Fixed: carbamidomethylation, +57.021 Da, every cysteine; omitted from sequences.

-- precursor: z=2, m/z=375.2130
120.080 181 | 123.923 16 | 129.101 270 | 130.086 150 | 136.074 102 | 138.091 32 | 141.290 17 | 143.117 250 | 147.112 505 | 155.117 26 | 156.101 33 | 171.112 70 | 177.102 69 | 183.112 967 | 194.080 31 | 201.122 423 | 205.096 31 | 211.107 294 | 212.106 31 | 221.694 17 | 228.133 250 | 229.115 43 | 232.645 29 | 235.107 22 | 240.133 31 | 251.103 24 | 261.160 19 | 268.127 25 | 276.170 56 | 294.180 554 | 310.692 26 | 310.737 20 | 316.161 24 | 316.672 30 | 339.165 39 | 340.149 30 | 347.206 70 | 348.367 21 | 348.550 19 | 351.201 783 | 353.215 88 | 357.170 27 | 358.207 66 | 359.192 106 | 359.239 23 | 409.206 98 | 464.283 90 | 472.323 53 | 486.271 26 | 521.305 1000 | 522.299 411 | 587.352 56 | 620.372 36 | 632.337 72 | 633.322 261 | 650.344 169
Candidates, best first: {"EVGLGFK": 0.99}
Theoretical neutral mass: 748.4119 Da
Precursor error: -0.7 ppm
Backbone bonds with an ion: 6 of 6
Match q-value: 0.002
Protein: Small ribosomal subunit protein uS17 (rps-11, Q20206)
Position in protein: 36-42
Protein's organism: Caenorhabditis elegans
Neutral mass: 748.411 Da
Residues whose order the peaks leave open: none
Identified fragments: y5 at 521.305, y3 at 351.201, y2 at 294.180, y1 at 147.112, a2 at 201.122, b2-H2O at 211.107, y1-H2O at 129.101, GLG internal at 228.133, GL-CO internal at 143.117, F immonium at 120.080, y1-NH3 at 130.086, y4 at 464.283, GL internal at 171.112, GF-CO internal at 177.102, y2-H2O at 276.170, b2 at 229.115, y6 at 620.372, GF internal at 205.096, y4^2 at 232.645, y6^2 at 310.692, b3-H2O at 268.127

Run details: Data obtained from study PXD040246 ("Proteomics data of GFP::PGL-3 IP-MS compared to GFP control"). Origin (species): Caenorhabditis elegans. The enzyme used for digestion was trypsin. Acquired on Orbitrap Exploris 480 with HCD.